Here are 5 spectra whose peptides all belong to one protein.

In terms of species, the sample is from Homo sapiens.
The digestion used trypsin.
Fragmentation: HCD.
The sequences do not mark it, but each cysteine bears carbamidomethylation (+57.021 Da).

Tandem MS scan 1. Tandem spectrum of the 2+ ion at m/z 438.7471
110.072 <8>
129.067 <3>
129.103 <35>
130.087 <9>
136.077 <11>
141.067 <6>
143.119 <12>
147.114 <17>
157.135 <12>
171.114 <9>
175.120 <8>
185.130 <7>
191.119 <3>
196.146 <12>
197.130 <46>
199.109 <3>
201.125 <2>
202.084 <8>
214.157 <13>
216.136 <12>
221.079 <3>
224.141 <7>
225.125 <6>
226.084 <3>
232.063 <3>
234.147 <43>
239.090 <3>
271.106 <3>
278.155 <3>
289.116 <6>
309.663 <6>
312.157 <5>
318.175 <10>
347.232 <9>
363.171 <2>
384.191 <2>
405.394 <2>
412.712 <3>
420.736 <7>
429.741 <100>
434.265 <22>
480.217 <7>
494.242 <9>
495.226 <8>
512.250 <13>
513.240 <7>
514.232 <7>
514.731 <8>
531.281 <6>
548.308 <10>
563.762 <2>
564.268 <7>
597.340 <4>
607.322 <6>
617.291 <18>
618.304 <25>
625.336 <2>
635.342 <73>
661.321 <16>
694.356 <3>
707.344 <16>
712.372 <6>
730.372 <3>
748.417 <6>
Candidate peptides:
1. QLSNSISK, probability 99%
Fragment matches: [(147.114, "y1"), (234.147, "y2"), (347.232, "y3"), (434.265, "y4"), (548.308, "y5"), (635.342, "y6"), (318.175, "y6^2+"), (730.372, "b7"), (129.103, "y1-18"), (130.087, "y1-17"), (216.136, "y2-18"), (531.281, "y5-17"), (309.663, "y6-17^2+"), (224.141, "b2-18"), (225.125, "b2-17"), (312.157, "b3-17"), (512.250, "b5-18"), (513.240, "b5-17"), (625.336, "b6-18"), (712.372, "b7-18"), (214.157, "a2"), (429.741, "parent-18^2+"), (201.125, "LS internal"), (202.084, "SN internal"), (271.106, "SNS-18 internal"), (289.116, "SNS internal")]

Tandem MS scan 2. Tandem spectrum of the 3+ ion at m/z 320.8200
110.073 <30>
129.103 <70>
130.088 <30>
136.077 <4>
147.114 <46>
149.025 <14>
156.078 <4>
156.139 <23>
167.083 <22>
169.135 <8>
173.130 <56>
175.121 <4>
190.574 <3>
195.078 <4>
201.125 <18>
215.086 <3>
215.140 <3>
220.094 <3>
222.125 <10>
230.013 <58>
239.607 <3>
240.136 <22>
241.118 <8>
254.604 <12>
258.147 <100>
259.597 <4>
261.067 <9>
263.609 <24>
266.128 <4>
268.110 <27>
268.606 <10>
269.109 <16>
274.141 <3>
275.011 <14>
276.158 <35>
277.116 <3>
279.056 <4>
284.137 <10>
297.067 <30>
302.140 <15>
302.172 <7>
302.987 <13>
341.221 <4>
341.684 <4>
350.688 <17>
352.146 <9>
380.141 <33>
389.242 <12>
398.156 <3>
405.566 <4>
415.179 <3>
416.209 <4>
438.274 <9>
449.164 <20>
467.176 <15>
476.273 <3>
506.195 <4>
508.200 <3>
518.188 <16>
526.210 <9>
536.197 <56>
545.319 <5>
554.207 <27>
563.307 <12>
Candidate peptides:
1. EMHSSLEK, probability 90%
Fragment matches: [(147.114, "y1"), (276.158, "y2"), (389.242, "y3"), (476.273, "y4"), (563.307, "y5"), (350.688, "y6^2+"), (416.209, "y7^2+"), (398.156, "b3"), (129.103, "y1-18"), (130.088, "y1-17"), (258.147, "y2-18"), (341.684, "y6-18^2+"), (380.141, "b3-18"), (190.574, "b3-18^2+"), (467.176, "b4-18"), (554.207, "b5-18"), (110.073, "Imm-H")]

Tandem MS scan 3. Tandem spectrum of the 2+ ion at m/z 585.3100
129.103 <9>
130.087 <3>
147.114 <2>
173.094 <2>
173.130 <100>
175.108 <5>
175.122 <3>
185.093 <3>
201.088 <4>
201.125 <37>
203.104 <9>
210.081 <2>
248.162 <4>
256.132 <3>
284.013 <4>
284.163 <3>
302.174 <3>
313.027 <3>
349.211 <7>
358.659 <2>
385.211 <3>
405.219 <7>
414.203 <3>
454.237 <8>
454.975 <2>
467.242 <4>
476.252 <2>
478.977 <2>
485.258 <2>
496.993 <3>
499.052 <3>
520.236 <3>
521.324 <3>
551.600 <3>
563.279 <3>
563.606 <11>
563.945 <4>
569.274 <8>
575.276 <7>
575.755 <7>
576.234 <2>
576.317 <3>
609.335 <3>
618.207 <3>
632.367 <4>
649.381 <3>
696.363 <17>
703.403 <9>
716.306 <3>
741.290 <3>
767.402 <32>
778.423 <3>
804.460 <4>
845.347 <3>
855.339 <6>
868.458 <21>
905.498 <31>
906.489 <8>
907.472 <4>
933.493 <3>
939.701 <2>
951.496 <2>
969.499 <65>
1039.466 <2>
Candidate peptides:
1. TVTTASM[Oxidation]ITTK, probability 90%
Fragment matches: [(147.114, "y1"), (248.162, "y2"), (349.211, "y3"), (609.335, "y5"), (696.363, "y6"), (767.402, "y7"), (868.458, "y8"), (969.499, "y9"), (485.258, "y9^2+"), (201.125, "b2"), (302.174, "b3"), (129.103, "y1-18"), (130.087, "y1-17"), (632.367, "y6-64"), (703.403, "y7-64"), (905.498, "y9-64"), (951.496, "y9-18"), (476.252, "y9-18^2+"), (284.163, "b3-18"), (385.211, "b4-18"), (173.130, "a2"), (576.317, "parent-18^2+"), (173.094, "TA internal"), (175.108, "TT-28 internal"), (185.093, "TT-18 internal"), (203.104, "TT internal")]

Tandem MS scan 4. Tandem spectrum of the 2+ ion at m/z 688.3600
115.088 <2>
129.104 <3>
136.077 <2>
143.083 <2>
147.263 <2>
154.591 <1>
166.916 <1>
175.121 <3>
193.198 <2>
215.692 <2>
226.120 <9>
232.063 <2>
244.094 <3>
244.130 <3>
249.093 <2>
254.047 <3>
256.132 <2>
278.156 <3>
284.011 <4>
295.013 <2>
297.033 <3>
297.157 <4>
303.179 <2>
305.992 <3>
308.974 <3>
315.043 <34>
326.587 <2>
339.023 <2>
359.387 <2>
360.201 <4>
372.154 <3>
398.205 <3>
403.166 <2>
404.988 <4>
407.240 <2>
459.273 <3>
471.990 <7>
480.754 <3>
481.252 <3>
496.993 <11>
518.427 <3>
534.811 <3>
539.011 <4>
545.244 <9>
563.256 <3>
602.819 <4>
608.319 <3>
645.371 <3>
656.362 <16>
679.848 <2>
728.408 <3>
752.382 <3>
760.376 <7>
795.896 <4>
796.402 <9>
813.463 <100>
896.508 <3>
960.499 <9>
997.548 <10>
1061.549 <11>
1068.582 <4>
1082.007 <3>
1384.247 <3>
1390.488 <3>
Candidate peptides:
1. AATATM[Oxidation]PASVVGQR, probability 99%
Fragment matches: [(175.121, "y1"), (303.179, "y2"), (360.201, "y3"), (459.273, "y4"), (645.371, "y6"), (813.463, "y8"), (407.240, "y8^2+"), (960.499, "y9"), (480.754, "y9^2+"), (1061.549, "y10"), (143.083, "b2"), (244.130, "b3"), (563.256, "b6"), (997.548, "y10-64"), (1068.582, "y11-64"), (608.319, "y12-18^2+"), (226.120, "b3-18"), (297.157, "b4-18"), (398.205, "b5-18"), (545.244, "b6-18"), (115.088, "a2"), (656.362, "parent-64^2+"), (679.848, "parent-17^2+"), (249.093, "TM[Oxidation] internal"), (256.132, "PAS internal"), (403.166, "M[Oxidation]PAS internal"), (481.252, "y9^2+ iso1")]

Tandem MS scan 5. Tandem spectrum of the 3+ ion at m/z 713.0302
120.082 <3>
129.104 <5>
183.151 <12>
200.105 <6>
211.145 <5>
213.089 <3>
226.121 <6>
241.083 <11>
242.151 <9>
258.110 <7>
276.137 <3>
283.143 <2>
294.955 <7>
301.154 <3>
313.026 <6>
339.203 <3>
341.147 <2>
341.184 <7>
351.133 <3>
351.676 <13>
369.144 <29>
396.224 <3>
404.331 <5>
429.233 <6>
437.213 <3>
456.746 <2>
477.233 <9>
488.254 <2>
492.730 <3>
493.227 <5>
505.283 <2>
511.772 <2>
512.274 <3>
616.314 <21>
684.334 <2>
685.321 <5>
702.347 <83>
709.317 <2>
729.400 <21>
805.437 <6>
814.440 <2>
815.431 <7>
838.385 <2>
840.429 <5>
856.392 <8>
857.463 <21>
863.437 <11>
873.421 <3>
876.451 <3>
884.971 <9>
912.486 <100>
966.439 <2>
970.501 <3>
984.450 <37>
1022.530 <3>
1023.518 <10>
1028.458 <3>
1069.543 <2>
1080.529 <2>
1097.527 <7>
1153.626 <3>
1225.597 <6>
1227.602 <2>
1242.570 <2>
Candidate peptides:
1. [Gln->pyro-Glu]-QEQPDKFQIQPLPQSENK, probability 99%
Fragment matches: [(477.233, "y4"), (702.347, "y6"), (351.676, "y6^2+"), (815.431, "y7"), (912.486, "y8"), (456.746, "y8^2+"), (1153.626, "y10"), (884.971, "y15^2+"), (241.083, "b2"), (369.144, "b3"), (709.317, "b6"), (856.392, "b7"), (984.450, "b8"), (492.730, "b8^2+"), (1097.527, "b9"), (1225.597, "b10"), (129.104, "y1-18"), (684.334, "y6-18"), (685.321, "y6-17"), (1022.530, "y9-18"), (1023.518, "y9-17"), (511.772, "y9-18^2+"), (876.451, "y15-17^2+"), (351.133, "b3-18"), (838.385, "b7-18"), (966.439, "b8-18"), (213.089, "a2"), (341.147, "a3"), (1069.543, "a9"), (183.151, "PL-28 internal"), (211.145, "PL internal"), (226.121, "QP internal"), (242.151, "QI internal"), (258.110, "EQ internal"), (276.137, "FQ internal"), (339.203, "IQP internal"), (341.184, "PDK internal"), (488.254, "PDKF internal"), (616.314, "PDKFQ internal"), (729.400, "PDKFQI internal"), (120.082, "Imm-F"), (512.274, "y9-18^2+ iso1")]

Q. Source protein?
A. PHD finger protein 21A (PHF21A, Q96BD5).

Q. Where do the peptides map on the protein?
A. QEQPDKFQIQPLPQSENK (66-83), TVTTASMITTK (122-132), AATATMPASVVGQR (140-153), QLSNSISK (589-596), EMHSSLEK (610-617).

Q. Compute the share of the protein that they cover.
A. The sequence coverage is 59 of 680 residues, equal to 9%.